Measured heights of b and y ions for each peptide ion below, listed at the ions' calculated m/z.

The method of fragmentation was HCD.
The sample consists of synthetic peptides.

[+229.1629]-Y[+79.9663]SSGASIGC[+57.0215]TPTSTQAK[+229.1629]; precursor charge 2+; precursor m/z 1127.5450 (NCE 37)
- x=961.552 y=999 = y7
- x=376.276 y=769 = y1
- x=447.313 y=609 = y2
- x=775.323 y=500 = b5
- x=1279.651 y=450 = y10
- x=473.200 y=420 = b1
- x=1032.460 y=270 = b8
- x=575.371 y=260 = y3
- x=763.451 y=260 = y5
- x=676.419 y=250 = y4
- x=560.232 y=210 = b2
- x=704.285 y=190 = b4
- x=1062.599 y=190 = y8
- x=862.355 y=180 = b6
- x=975.439 y=180 = b7
- x=1479.767 y=170 = y12
- x=1392.735 y=160 = y11
- x=1222.630 y=150 = y9
- x=864.499 y=140 = y6
- x=647.264 y=120 = b3

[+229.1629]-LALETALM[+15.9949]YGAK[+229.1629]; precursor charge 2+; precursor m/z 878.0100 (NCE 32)
- x=343.254 y=999 = b1
- x=414.291 y=999 = b2
- x=656.418 y=999 = b4
- x=828.503 y=856 = b6
- x=376.276 y=714 = y1
- x=504.334 y=714 = y3
- x=527.375 y=714 = b3
- x=667.398 y=714 = y4
- x=941.587 y=714 = b7
- x=757.466 y=571 = b5
- x=447.313 y=285 = y2
- x=814.433 y=285 = y5
- x=998.554 y=285 = y7
- x=1088.622 y=285 = b8
- x=1099.602 y=285 = y8
- x=1228.645 y=285 = y9
- x=927.517 y=143 = y6
- x=1341.729 y=143 = y10
- x=1412.766 y=143 = y11

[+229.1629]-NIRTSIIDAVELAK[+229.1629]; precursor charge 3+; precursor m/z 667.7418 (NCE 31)
- x=571.840 y=999 = b8^2
- x=721.414 y=679 = b11^2
- x=656.893 y=579 = b10^2
- x=607.359 y=410 = b9^2
- x=689.440 y=370 = y4
- x=447.313 y=360 = y2
- x=777.956 y=280 = b12^2
- x=560.397 y=270 = y3
- x=859.545 y=250 = y6
- x=376.276 y=190 = y1
- x=813.475 y=140 = b13^2
- x=514.327 y=80 = b7^2
- x=788.508 y=80 = y5
- x=1213.710 y=50 = b9
- x=974.572 y=40 = y7
- x=1142.673 y=40 = b8
- x=457.785 y=30 = b6^2
- x=1312.779 y=30 = b10
- x=914.562 y=20 = b6
- x=1441.821 y=20 = b11
- x=307.203 y=10 = b3^2
- x=457.297 y=10 = b2
- x=1027.646 y=10 = b7